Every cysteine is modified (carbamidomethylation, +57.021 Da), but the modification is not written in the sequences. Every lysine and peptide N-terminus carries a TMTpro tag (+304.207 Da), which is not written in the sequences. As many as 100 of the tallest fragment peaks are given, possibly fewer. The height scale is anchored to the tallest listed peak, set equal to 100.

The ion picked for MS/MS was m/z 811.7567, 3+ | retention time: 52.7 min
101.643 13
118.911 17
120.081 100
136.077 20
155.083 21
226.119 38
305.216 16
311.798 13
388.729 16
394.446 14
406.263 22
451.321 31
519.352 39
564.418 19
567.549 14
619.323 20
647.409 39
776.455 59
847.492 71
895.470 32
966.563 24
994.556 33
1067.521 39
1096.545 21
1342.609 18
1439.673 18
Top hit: TLQEAFPGAFGDLYTQNTR, firm, 99%
PTMs: only the fixed ones
Molecular formula: C103[13C]7H166N26[15N]2O34
Monoisotopic mass: 2432.2297 Da
Cleavages seen: 9 of 18
Protein: Glypican-1 (Gpc1, Q9QZF2)
Residues: 121-139
Precursor neutral mass: 2432.248 Da
Order not shown by the fragments: P7-F10, G11-D12, L13-Y14, T15-R19
Fragment matches: 120.08 (imm(F)), 136.08 (imm(Y)), 155.08 (int. PG), 226.12 (int. PGA), 305.22 (tag ion), 406.26 (b1+), 519.35 (b2+), 619.32 (y5+), 647.41 (b3+), 776.46 (b4+), 847.49 (b5+), 895.47 (y7+), 966.56 (a6+), 994.56 (b6+), 1067.52 (y9+)

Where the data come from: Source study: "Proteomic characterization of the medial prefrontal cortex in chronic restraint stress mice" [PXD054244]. The sample derives from Mus musculus. Chronic restraint stress was used to model depression in mice, and proteins of the medial prefrontal cortex were compared between stressed and control mice by TMT-labelled quantitative proteomics. Differential proteins were analysed for functional enrichment, pointing to synaptic function, autophagy and Wnt2b/beta-catenin signalling. Cleaved with trypsin. The measurements were made on Orbitrap Fusion Lumos.